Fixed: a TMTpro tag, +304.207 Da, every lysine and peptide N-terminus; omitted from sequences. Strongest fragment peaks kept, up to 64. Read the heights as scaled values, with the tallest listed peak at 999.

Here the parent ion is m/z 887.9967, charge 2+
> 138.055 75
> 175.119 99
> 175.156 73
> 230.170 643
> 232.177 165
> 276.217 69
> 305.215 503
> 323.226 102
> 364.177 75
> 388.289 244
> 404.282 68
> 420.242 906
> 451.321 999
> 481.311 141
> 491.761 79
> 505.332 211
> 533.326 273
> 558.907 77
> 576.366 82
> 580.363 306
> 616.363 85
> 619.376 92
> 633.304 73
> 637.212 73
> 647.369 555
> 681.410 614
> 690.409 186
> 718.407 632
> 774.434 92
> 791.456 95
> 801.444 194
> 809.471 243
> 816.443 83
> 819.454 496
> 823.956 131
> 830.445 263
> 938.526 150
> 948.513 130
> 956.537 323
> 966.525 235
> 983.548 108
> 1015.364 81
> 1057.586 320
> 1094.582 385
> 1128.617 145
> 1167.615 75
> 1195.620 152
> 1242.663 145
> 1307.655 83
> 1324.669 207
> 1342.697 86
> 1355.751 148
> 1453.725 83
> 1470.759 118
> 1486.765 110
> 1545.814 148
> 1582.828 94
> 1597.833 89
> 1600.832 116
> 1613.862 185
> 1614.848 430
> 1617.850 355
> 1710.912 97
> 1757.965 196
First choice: DLNATFQTEK
Confidence in the match: high
Modified residues: only the fixed ones
Molecular formula: C66[13C]14H129N15[15N]4O25
Monoisotopic mass: 1773.9758 Da
Error: +1.7 ppm
Intensity explained: 63%
Protein match: Arf-GAP with dual PH domain-containing protein 2 (Adap2, Q8R2V5)
Position in protein: 182-191
Protein's organism: Mus musculus
Measured neutral mass: 1773.979 Da
Order not shown by the fragments: none
Peak assignments: 451.321 y_1; 580.363 y_2; 681.410 y_3; 809.471 y_4; 956.537 y_5; 1057.586 y_6; 1128.617 y_7; 1242.663 y_8; 1355.751 y_9; 420.242 b_1; 533.326 b_2; 647.369 b_3; 718.407 b_4; 819.454 b_5; 966.525 b_6; 1094.582 b_7; 1195.620 b_8; 1324.669 b_9; 791.456 y_4-H2O; 938.526 y_5-H2O; 801.444 b_5-H2O; 948.513 b_6-H2O; 1307.655 b_9-NH3; 505.332 a_2; 619.376 a_3; 690.409 a_4; 305.215 tag ion

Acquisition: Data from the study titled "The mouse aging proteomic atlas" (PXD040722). The sample is from Mus musculus. Sample details: strain: C57BL/6J; genotype: wild type; mixed in run: ages 6, 15, 24 and 30 months. Proteolysis: trypsin. Analysis was carried out on Orbitrap Fusion Lumos.